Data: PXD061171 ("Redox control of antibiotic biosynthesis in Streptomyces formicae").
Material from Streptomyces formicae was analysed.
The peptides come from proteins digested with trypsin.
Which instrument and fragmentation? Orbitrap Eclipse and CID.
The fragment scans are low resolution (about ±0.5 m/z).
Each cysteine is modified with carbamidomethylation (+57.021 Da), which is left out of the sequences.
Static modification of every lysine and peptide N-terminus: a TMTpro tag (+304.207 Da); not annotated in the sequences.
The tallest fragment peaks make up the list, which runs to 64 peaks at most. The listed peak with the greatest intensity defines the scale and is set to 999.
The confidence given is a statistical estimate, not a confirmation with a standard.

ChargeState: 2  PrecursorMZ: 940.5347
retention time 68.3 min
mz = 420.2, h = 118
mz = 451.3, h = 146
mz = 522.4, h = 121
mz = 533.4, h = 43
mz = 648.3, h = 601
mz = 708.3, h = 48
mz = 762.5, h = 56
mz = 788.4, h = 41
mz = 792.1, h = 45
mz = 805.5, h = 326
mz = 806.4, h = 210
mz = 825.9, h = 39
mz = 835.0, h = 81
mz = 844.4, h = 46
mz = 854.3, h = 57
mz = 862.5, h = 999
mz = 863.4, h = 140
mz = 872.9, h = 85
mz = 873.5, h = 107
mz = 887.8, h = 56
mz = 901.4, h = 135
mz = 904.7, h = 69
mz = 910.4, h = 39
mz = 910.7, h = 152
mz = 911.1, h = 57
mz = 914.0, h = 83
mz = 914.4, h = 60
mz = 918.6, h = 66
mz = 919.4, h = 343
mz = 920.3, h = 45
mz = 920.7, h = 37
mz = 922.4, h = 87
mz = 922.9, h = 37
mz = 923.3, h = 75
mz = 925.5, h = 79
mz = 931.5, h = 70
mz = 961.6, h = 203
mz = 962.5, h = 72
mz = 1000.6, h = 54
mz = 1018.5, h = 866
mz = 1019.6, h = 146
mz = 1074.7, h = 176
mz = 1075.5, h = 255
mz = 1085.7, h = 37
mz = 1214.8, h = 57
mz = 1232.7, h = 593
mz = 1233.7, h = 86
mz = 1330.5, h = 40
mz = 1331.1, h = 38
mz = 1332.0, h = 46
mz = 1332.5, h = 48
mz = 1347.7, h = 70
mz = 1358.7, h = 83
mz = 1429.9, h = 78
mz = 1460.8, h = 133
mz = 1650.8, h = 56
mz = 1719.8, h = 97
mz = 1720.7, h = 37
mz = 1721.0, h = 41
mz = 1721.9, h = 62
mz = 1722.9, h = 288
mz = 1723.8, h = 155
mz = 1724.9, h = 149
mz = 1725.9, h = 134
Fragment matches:
y1 451.3
y2 522.4
y4 708.3
y5 805.5
y6 862.5
y7 961.6
y8 1074.7
y10 1232.7
y11 1347.7
y12 1460.8
b1 420.2
b2 533.4
b3 648.3
b5 806.4
b6 919.4
b7 1018.5
b8 1075.5
b11 1358.7
b12 1429.9
y6-H2O 844.4
y10-H2O 1214.8
b6-H2O 901.4
b7-H2O 1000.6
precursor-H2O²⁺ 931.5
y6 M+1 863.4
b6 M+1 920.3
y7 M+1 962.5
b7 M+1 1019.6
y10 M+1 1233.7
Proposed peptide: DLDGTLVGPGEAK (secure, 99%)
Modified residues: only the fixed ones
Chemical formula: C70[13C]14H140N16[15N]4O27
Monoisotopic mass: 1879.0548 Da
Share of listed intensity explained: 70%
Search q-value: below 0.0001
Protein's organism: Streptomyces formicae
Measured neutral mass: 1879.055 Da
Order not shown by the fragments: G4-T5, G10-E11